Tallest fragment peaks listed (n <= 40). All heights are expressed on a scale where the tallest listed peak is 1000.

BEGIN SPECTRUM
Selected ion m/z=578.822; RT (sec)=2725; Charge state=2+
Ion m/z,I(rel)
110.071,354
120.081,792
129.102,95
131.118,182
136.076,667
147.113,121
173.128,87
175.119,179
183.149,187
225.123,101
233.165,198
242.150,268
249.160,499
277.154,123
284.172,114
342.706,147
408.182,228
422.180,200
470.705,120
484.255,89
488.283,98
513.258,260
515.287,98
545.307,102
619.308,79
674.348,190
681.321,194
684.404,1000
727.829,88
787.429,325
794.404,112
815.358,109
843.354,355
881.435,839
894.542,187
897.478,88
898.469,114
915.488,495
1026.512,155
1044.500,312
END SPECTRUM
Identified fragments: [(175.119, "y1+"), (225.123, "b2-NH3+"), (242.150, "b2+"), (545.307, "y4+"), (674.348, "y5+"), (787.429, "y6+"), (897.478, "y7-H2O+"), (898.469, "y7-NH3+"), (915.488, "y7+"), (1026.512, "y8-NH3+")]
Peptide matches: {"LQQLEEQLR": "99%"}
Elemental formula: C49H85N15O17
Calculated monoisotopic mass: 1155.6248 Da
Intensity explained: 20%
Protein match: Angiopoietin-like 6 (Angptl6, B2RYM1)
Protein positions: 145-153
Protein's organism: Rattus norvegicus
Observed mass: 1155.629 Da
Probable co-eluting peptide: YGAHNYHPLPVALER [z=3] - y4+ 488.283, y6+ 684.404, b7+ 843.354, y8+ 894.542

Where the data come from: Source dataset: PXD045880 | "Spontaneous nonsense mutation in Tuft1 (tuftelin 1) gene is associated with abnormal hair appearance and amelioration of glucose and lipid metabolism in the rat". The origin of the sample is Rattus norvegicus. Recorded for this sample: strain: BXH6 recombinant inbred; material: liver; genotype: wild type. Digestion: trypsin. Run on Orbitrap Exploris 480, fragmented with HCD.